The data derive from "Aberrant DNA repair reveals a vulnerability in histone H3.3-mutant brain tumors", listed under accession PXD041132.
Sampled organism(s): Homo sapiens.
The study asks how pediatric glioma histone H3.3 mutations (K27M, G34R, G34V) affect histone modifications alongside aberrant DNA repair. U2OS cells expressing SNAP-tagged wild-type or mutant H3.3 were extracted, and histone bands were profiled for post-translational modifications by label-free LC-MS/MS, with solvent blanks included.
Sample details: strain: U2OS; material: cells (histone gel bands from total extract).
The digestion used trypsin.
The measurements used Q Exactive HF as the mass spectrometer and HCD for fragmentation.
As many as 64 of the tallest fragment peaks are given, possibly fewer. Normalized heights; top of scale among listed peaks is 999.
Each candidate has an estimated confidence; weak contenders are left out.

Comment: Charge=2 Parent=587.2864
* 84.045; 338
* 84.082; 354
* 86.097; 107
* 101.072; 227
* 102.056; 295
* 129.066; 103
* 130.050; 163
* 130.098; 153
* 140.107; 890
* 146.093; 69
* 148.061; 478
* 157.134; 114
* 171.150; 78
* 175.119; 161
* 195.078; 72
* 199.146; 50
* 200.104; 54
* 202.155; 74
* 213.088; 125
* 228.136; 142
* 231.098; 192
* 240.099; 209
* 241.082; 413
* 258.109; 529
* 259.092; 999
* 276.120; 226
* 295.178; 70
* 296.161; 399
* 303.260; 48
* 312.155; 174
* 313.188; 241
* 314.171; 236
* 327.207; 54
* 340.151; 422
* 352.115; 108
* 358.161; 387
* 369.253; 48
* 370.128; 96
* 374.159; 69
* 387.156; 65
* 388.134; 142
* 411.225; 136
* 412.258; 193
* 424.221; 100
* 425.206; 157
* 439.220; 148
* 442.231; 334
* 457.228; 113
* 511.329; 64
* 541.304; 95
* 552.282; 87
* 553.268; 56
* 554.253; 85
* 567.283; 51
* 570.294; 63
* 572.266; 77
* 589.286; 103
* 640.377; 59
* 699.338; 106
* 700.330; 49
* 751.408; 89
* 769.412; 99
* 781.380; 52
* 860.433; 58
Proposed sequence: EEVVQK(prop)EQE
Est. probability: 0.90
Modifications: propionylation on K6
Formula: C49H80N12O21
Error: +1.8 ppm
Share of listed intensity explained: 64%
Bonds covered: 7 of 8
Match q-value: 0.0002
Protein: Eukaryotic translation initiation factor 4H (EIF4H, Q15056)
Protein positions: 240-248
Taxon: Homo sapiens
Residues the ladder does not order: none
Annotated peaks:
84.045 imm E-H2O
101.072 imm Q
102.056 a1
130.050 y1-H2O
148.061 y1
171.150 VV-CO internal
199.146 VV internal
228.136 VQ internal
231.098 a2
241.082 b2-H2O
258.109 y2-H2O
259.092 b2
276.120 y2
296.161 K(prop)E-H2O internal
313.188 QK(prop) internal
314.171 K(prop)E internal
340.151 b3-H2O
358.161 b3
387.156 y3-H2O
388.134 y3-NH3
412.258 VQK(prop) internal
424.221 QK(prop)E-H2O internal
439.220 b4-H2O
442.231 QK(prop)E internal
457.228 b4
511.329 VVQK(prop) internal
567.283 b5-H2O
589.286 y4
699.338 y5-H2O
751.408 b6-H2O
769.412 b6